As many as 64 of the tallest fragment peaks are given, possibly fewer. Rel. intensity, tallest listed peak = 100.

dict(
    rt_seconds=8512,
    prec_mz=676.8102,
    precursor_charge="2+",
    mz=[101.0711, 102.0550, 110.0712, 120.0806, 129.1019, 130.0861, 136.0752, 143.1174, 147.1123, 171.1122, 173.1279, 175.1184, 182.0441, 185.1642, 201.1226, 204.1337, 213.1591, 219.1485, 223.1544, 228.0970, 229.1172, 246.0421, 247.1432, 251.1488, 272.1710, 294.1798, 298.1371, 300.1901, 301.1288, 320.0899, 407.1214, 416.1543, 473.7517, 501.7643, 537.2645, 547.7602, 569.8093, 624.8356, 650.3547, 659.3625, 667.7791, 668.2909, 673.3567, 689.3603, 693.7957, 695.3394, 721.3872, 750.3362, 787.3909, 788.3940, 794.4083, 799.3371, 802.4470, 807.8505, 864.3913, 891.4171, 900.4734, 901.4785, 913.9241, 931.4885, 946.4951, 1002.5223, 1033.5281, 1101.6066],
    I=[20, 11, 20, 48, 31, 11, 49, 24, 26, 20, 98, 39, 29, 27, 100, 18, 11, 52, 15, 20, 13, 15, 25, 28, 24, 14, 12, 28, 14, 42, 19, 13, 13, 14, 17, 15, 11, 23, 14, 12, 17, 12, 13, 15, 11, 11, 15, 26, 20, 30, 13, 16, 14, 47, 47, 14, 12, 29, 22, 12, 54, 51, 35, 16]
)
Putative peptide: (cam)-DM(ox)SPQALNEFK (prob. 0.70); or D(cam)M(ox)SPQALNEFK (prob. 0.20)
Neutral mass: 1351.606 Da
Peak labels under the best match: 147.1123 [y1], 294.1798 [y2], 537.2645 [y4], 650.3547 [y5], 721.3872 [y6], 946.4951 [y8], 473.7517 [y8++], 1033.5281 [y9], 320.0899 [b2], 407.1214 [b3], 129.1019 [y1-H2O], 130.0861 [y1-NH3], 668.2909 [precursor-NH3++], 101.0711 [Q immonium], 102.0550 [E immonium], 120.0806 [F immonium]

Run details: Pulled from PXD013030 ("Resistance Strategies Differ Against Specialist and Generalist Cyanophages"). Sample conditions: organism: Synechococcus; treatment: cyanophage infection. Digestion: trypsin. The instrument in this experiment was Q Exactive; ions were fragmented by HCD.